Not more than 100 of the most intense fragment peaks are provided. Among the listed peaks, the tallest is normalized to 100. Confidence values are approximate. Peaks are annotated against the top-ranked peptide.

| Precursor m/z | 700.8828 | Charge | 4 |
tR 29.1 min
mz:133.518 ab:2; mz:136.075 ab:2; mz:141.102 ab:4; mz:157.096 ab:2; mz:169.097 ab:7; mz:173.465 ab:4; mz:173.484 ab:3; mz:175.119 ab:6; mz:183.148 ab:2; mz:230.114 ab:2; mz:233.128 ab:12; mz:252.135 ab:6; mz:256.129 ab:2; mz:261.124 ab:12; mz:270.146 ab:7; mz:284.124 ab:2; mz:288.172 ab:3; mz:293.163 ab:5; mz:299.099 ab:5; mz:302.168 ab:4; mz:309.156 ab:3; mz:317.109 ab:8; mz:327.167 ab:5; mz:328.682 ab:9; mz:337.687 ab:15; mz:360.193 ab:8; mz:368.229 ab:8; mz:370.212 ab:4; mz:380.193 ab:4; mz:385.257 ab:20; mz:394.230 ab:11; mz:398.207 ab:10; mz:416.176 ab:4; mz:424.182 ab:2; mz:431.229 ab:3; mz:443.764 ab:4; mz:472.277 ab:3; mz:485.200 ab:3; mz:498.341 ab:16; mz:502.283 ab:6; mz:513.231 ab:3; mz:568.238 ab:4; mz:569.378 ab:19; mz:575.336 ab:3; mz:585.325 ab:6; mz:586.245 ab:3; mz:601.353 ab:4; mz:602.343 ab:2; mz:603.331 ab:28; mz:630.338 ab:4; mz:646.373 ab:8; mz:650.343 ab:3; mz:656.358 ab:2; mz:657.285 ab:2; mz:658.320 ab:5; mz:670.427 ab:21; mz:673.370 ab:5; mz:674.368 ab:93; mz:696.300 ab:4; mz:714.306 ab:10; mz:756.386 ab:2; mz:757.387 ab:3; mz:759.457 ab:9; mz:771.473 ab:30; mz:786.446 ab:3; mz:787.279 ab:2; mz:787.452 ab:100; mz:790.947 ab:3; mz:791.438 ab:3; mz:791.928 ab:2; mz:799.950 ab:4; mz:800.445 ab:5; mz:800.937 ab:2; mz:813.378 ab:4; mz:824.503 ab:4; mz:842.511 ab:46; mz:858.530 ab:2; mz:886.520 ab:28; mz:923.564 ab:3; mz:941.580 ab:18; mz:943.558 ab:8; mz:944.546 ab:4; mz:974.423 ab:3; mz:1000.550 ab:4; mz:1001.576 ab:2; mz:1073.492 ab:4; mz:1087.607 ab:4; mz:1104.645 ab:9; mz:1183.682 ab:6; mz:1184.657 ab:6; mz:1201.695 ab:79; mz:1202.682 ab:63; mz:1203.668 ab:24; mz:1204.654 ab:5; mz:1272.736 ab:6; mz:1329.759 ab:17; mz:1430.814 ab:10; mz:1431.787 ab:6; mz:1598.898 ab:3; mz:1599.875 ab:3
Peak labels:
  175.119 y1
  385.257 y3
  498.341 y4
  569.378 y5
  670.427 y6
  771.473 y7
  842.511 y8
  941.580 y9
  1104.645 y10
  1201.695 y11
  601.353 y11++
  1272.736 y12
  1329.759 y13
  1430.814 y14
  1598.898 y16
  799.950 y16++
  502.283 b3
  603.331 b4
  674.368 b5
  787.452 b6
  886.520 b7
  1087.607 b10
  368.229 y3-NH3
  824.503 y8-H2O
  923.564 y9-H2O
  1183.682 y11-H2O
  790.947 y16-H2O++
  791.438 y16-NH3++
  585.325 b4-H2O
  656.358 b5-H2O
  575.336 a4
  646.373 a5
  759.457 a6
  858.530 a7
  141.102 PA-CO internal
  157.096 VG internal
  169.097 PA internal
  230.114 ATG internal
  233.128 PY-CO internal
  252.135 PAT-H2O internal
  261.124 PY internal
  270.146 PAT internal
  284.124 DPA internal
  317.109 GGSD internal
  327.167 PATG internal
  360.193 PYV internal
  398.207 PATGA internal
  431.229 APYV internal
  136.075 immonium Y
  800.445 y16++ 13C
First choice: (+229.16)-TGNTALVGGSDPATGAPYVATTALPIR 99%
Molecular formula: C120[13C]4H203N32[15N]O40; Calculated mass: 2799.4970 Da; Error: +1.8 ppm; Matched intensity: 71%; Backbone bonds with an ion: 20 of 26; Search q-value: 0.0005; Residues the ladder does not order: T1-N3, G8-S10, P12-A13, P25-I26

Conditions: Source species: Chlamydomonas reinhardtii. Recorded for this sample: material: extracellular vesicles from culture medium. The peptides come from proteins digested with trypsin. Spectra were acquired by HCD fragmentation; the instrument was Orbitrap Fusion.